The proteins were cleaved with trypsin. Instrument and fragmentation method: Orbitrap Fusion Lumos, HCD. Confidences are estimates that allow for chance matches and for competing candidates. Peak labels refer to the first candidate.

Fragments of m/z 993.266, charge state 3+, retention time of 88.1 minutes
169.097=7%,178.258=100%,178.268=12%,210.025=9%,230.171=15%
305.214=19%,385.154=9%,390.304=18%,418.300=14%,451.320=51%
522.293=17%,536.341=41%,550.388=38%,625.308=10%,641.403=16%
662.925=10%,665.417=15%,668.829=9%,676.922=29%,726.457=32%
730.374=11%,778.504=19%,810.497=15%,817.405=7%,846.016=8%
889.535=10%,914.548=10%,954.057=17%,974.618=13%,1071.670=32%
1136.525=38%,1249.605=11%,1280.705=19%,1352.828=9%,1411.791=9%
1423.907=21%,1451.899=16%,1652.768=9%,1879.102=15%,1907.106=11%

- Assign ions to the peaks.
  169.097 = int. PA | 305.214 = intact tag | 451.320 = y1 | 522.293 = int. PPVLD | 536.341 = y7 2+ | 550.388 = y2 | 641.403 = b10 2+ | 665.417 = y3 | 676.922 = b11 2+ | 726.457 = b12 2+ | 778.504 = y4 | 810.497 = b14 2+ | 846.016 = b15 2+ | 889.535 = b16 2+ | 954.057 = b17 2+ | 974.618 = y6 | 1071.670 = y7 | 1352.828 = b11 | 1423.907 = a12 | 1451.899 = b12 | 1879.102 = a17 | 1907.106 = b17

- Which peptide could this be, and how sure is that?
  [TMTpro]-AGALRPLLQGAVPAASEPPVLDVK[TMTpro] (firm)

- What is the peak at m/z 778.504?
  m/z 778.504 represents y4, namely the last 4 residues (LDVK), charge 1+.

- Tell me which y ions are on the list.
  y1, y2, y3, y4, y6 and y7.

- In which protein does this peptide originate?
  Cytochrome b-c1 complex subunit Rieske, mitochondrial (Uqcrfs1, Q9CR68), residues 23 to 46.

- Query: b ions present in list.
  b10, b11, b12, b14, b15, b16 and b17.